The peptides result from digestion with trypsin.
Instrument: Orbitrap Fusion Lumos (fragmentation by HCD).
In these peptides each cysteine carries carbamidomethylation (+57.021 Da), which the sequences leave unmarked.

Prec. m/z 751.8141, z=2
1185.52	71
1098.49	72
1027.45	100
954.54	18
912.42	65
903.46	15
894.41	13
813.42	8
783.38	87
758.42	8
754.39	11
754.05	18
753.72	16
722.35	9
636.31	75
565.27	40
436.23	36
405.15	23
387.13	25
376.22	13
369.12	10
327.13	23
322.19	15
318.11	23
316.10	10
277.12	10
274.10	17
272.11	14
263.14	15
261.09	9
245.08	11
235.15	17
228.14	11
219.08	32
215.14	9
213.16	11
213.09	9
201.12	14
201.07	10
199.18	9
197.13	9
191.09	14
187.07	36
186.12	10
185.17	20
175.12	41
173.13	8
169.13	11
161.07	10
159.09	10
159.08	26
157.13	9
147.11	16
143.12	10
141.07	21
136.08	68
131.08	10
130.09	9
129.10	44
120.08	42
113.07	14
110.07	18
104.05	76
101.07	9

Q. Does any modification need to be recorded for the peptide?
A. No reportable modification.

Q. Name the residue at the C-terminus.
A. Arginine, written R.

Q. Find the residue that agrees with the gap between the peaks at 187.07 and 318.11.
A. gap=131.04; residue=methionine (M); residue mass=131.04

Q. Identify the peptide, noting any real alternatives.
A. ADMSADEFAENFR
Estimated confidence: 99%

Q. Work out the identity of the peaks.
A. 104.05 Imm-M | 120.08 Imm-F | 159.08 a2 | 175.12 y1 | 187.07 b2 | 191.09 MS-CO internal | 201.07 MS-H2O internal | 219.08 MS internal | 245.08 DE internal | 274.10 SAD internal | 277.12 EF internal | 318.11 b3 | 322.19 y2 | 387.13 b4-H2O | 405.15 b4 | 436.23 y3 | 565.27 y4 | 636.31 y5 | 783.38 y6 | 894.41 y7-H2O | 912.42 y7 | 1027.45 y8 | 1098.49 y9 | 1185.52 y10

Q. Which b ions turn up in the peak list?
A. b2, b3 and b4.